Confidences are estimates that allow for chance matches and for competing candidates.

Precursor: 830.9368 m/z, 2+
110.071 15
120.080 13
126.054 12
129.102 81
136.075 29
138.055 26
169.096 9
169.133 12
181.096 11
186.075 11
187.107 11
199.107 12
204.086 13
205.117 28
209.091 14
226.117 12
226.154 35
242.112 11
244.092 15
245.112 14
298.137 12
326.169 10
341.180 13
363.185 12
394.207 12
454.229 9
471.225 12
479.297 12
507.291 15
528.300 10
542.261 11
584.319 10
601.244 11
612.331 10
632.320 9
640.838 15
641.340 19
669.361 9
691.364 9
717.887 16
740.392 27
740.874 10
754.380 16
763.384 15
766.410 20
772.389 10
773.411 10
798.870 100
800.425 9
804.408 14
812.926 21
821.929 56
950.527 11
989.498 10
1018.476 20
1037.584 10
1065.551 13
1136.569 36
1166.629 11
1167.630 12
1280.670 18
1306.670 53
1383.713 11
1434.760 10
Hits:
#1 EPKGIFRINENTGSV	0.99
Mods: none
Elemental formula: C72H117N21O24
Error: +0.6 ppm
Share of listed intensity explained: 44%
Cleavages seen: 9 of 14
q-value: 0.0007
From protein: Cadherin-13 (CDH13, P55290)
Species: Homo sapiens
Ion assignments:
- immonium F, 120.080
- y2-H2O, 187.107
- a2, 199.107
- y2, 205.117
- b2-H2O, 209.091
- int. PK, 226.154
- int. NE, 244.092
- y4, 363.185
- b4-H2O, 394.207
- b5-H2O, 507.291
- b9^2, 528.300
- b11-H2O^2, 640.838
- b11-H2O^2+i, 641.340
- b12-H2O^2, 691.364
- y13^2, 717.887
- b14-H2O^2, 763.384
- y14^2, 766.410
- b14^2, 772.389
- p-H2O^2, 821.929
- y9, 989.498
- b9-H2O, 1037.584
- y10, 1136.569
- b10-H2O, 1166.629
- b10-H2O+i, 1167.630
- b11-H2O, 1280.670
- y12, 1306.670
- y13, 1434.760

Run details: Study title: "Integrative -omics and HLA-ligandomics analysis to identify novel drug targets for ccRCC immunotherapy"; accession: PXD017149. In terms of species, the sample is from Homo sapiens. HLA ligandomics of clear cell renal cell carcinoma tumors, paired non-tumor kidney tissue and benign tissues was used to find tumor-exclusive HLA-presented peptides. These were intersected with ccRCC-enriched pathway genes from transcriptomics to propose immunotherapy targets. Sample conditions: material: tumor tissue; clinical group: clear cell renal cell carcinoma; extract: HLA class II peptides (Tü39 and L243 immunoprecipitation). Sample preparation did not include digestion with a protease. MS/MS on LTQ Orbitrap, fragmentation by HCD.